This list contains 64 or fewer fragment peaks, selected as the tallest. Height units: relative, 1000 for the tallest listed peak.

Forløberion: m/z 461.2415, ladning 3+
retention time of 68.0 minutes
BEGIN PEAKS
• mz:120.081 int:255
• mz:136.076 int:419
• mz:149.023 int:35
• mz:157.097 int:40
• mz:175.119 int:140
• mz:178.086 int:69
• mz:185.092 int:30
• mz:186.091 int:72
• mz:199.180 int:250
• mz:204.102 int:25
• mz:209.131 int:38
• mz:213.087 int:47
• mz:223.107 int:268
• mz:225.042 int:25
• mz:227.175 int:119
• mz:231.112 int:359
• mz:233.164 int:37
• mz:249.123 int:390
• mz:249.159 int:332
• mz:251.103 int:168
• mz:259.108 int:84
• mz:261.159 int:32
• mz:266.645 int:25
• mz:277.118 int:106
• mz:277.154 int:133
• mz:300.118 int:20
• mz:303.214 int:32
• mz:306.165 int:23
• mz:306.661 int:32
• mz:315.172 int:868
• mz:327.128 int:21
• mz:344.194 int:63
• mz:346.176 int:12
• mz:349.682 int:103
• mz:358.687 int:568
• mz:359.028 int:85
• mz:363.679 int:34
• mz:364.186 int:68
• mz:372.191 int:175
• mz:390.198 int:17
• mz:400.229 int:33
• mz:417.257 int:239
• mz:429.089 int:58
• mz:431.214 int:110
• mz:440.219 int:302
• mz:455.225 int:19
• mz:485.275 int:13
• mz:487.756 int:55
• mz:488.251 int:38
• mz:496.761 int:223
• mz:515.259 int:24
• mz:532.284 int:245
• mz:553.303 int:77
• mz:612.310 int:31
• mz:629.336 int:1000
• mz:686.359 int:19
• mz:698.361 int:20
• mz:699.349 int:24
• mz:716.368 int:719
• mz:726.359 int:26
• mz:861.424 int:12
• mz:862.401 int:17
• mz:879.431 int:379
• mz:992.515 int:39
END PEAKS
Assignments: y1 (175.119); y2 (303.214); y3 (417.257); y3²⁺ (209.131); y4 (532.284); y4²⁺ (266.645); y5 (629.336); y5²⁺ (315.172); y6 (716.368); y6²⁺ (358.687); y7 (879.431); y7²⁺ (440.219); y8 (992.515); y8²⁺ (496.761); y9²⁺ (553.303); b2 (277.118); b3 (390.198); y3-NH3 (400.229); y4-NH3 (515.259); y5-NH3 (612.310); y5-H2O²⁺ (306.165); y5-NH3²⁺ (306.661); y6-H2O (698.361); y6-H2O²⁺ (349.682); y7-H2O (861.424); y7-NH3 (862.401); y7-H2O²⁺ (431.214); y8-H2O²⁺ (487.756); y8-NH3²⁺ (488.251); b2-H2O (259.108); b3-H2O (372.191); b4-H2O (485.275); a2 (249.123); internal-SP-CO (157.097); internal-SP (185.092); internal-LL-CO (199.180); internal-PD (213.087); internal-YS-CO (223.107); internal-LL (227.175); internal-FL-CO (233.164); internal-LY-CO (249.159); internal-YS (251.103); internal-FL (261.159); internal-LY (277.154); internal-SPD (300.118); internal-PDN (327.128); internal-LYS-H2O (346.176); internal-LYS (364.186); internal-PDNK (455.225); imm F (120.081); imm Y (136.076)
Peptide: EFLLYSPDNKR
How sure: very high, 99%
Could also be: none
Modifications: none
Calculated monoisotopic mass: 1380.7038 Da
Precursor mass error: -0.8 ppm
Matched intensity: 90%
Backbone bonds with an ion: 9 of 10
Protein match: Prolyl 4-hydroxylase subunit alpha-3 (P4HA3, Q7Z4N8)
Residues: 252-262
Taxon: Homo sapiens
Order not shown by the fragments: E1-F2

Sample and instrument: The sample was obtained from Homo sapiens. Proteolysis was carried out with trypsin. The method of fragmentation was HCD.